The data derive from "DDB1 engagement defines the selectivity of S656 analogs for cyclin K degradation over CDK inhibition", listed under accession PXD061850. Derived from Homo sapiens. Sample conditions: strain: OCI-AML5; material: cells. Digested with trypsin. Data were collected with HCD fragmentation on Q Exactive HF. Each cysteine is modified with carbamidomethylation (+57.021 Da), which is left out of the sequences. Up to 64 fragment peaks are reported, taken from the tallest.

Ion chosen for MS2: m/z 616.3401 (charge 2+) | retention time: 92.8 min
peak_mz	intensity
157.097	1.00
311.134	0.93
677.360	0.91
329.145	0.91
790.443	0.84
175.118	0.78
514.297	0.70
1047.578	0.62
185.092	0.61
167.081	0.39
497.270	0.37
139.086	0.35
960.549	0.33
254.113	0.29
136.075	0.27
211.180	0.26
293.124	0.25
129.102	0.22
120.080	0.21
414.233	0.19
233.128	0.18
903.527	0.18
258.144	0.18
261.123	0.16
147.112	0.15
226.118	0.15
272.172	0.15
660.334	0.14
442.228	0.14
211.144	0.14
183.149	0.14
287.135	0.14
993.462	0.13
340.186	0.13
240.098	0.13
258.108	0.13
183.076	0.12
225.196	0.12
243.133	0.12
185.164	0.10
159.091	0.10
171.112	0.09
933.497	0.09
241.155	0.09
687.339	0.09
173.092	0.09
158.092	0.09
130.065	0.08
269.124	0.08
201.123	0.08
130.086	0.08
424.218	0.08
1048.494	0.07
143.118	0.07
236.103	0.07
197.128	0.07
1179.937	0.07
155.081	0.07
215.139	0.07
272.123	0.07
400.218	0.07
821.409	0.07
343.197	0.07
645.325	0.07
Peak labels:
imm Y	136.08
int(GL-CO)	143.12
a2	157.10
y1-NH3	158.09
b2-H2O	167.08
int(GL)	171.11
y1	175.12
int(PL-CO)	183.15
b2	185.09
int(PL)	211.14
int(LE-CO)	215.14
int(YP-CO)	233.13
int(LE)	243.13
b3-H2O	254.11
int(SGL)	258.14
int(YP)	261.12
b3	272.12
y2-NH3	287.14
b4-H2O	311.13
b4	329.15
int(PLE)	340.19
y3-NH3	400.22
a5	414.23
b5-H2O	424.22
b5	442.23
y4-NH3	497.27
y4	514.30
y5-NH3	660.33
y5	677.36
y6	790.44
y7	903.53
y8	960.55
y9	1047.58
Candidate: (+26.02)-ASSGLLYPLER
P(correct): 0.90
Mods: an acetaldehyde adduct on the N-terminus
Calculated mass: 1230.6608 Da
Mass error: +3.9 ppm
Matched intensity: 75%
Backbone bonds with an ion: 7 of 10
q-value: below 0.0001
Protein: FACT complex subunit SSRP1 (SSRP1, Q08945)
Location: 347-357
Species: Homo sapiens
Observed mass: 1230.666 Da
Stretches of unproven order: A1-S2, P8-E10